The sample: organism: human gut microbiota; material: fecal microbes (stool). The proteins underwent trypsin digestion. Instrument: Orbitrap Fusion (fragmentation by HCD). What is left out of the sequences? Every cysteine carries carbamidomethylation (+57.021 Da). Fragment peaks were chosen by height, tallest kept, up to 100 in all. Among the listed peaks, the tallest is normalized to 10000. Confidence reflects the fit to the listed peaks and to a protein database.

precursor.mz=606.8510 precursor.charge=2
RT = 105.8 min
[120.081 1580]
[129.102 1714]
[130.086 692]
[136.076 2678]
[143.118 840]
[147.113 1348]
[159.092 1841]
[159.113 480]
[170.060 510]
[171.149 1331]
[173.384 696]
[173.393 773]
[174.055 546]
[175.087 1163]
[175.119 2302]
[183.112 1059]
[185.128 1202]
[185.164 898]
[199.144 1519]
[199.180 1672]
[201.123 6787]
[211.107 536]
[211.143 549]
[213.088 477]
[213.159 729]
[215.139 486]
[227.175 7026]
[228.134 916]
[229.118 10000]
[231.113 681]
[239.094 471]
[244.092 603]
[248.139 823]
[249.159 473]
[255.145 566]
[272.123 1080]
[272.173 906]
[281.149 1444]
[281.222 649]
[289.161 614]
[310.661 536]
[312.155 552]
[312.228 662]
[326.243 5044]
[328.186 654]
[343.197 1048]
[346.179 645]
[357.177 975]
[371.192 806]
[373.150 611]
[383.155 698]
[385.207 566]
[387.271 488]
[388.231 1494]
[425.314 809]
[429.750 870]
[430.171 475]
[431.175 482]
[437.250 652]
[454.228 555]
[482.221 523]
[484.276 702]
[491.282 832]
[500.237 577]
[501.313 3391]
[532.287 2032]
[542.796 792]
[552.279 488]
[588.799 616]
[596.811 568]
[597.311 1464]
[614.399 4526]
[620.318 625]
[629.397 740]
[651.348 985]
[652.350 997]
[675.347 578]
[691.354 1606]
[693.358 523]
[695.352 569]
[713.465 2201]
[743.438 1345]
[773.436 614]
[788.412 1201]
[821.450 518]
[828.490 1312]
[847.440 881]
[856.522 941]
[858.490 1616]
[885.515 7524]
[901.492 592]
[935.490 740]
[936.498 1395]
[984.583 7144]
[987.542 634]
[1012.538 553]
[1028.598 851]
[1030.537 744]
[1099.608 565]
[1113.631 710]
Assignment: VEVGDVILVNR (confident, 99%)
Modified residues: none
Elemental formula: C53H93N15O17
Calculated monoisotopic mass: 1211.6874 Da
Explained intensity: 44%
Bond coverage: 10 of 10
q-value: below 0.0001
Neutral mass: 1211.687 Da
Fragment matches:
* 175.12 = y1
* 201.12 = a2
* 211.11 = b2-H2O
* 229.12 = b2
* 272.12 = int(VGD)
* 289.16 = y2
* 326.24 = int(VIL)
* 328.19 = b3
* 371.19 = int(VGDV)
* 385.21 = b4
* 388.23 = y3
* 425.31 = int(VILV)
* 482.22 = b5-H2O
* 484.28 = y9-NH3++
* 500.24 = b5
* 501.31 = y4
* 614.40 = y5
* 713.47 = y6
* 828.49 = y7
* 885.52 = y8
* 984.58 = y9
* 1113.63 = y10